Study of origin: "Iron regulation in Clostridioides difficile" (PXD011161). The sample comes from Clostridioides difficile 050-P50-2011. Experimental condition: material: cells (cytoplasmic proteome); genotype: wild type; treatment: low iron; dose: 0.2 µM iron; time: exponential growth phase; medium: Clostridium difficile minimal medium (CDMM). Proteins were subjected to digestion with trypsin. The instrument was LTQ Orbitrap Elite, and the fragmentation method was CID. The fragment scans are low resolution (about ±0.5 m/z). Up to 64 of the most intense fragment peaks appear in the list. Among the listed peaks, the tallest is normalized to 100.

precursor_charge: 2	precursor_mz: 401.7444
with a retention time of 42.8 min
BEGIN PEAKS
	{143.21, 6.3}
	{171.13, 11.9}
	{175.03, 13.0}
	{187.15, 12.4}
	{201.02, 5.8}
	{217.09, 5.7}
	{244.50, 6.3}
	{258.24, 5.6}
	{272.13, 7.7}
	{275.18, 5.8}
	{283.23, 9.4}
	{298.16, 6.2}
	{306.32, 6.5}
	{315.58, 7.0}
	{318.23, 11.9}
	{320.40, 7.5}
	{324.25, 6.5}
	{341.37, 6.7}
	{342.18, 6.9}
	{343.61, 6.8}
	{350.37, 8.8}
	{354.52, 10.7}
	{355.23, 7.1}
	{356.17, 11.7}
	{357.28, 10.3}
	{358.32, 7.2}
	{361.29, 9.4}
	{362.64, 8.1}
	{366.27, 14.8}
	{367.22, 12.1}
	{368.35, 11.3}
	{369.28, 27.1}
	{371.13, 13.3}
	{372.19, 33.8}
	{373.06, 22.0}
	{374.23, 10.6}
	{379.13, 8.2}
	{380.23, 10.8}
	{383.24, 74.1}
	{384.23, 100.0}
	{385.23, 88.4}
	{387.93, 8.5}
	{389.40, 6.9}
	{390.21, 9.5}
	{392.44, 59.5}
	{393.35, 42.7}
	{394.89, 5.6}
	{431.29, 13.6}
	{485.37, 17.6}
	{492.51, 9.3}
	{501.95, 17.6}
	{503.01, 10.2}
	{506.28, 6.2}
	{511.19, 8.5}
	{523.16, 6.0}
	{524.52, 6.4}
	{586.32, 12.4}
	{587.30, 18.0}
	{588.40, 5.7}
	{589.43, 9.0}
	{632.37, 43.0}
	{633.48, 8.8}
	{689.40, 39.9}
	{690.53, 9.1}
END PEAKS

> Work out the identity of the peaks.
275.18 [y2], 372.19 [y3], 485.37 [y4], 632.37 [y5], 689.40 [y6], 171.13 [b2], 318.23 [b3], 431.29 [b4], 258.24 [y2-NH3], 355.23 [y3-NH3], 143.21 [a2], 392.44 [precursor-H2O++], 633.48 [y5 M+1], 690.53 [y6 M+1]

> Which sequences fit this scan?
1. IGFIPQK 98%

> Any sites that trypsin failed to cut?
The peptide contains none.

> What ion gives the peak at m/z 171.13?
mz=171.13; ion=b2; description=the first 2 residues (IG), charge 1+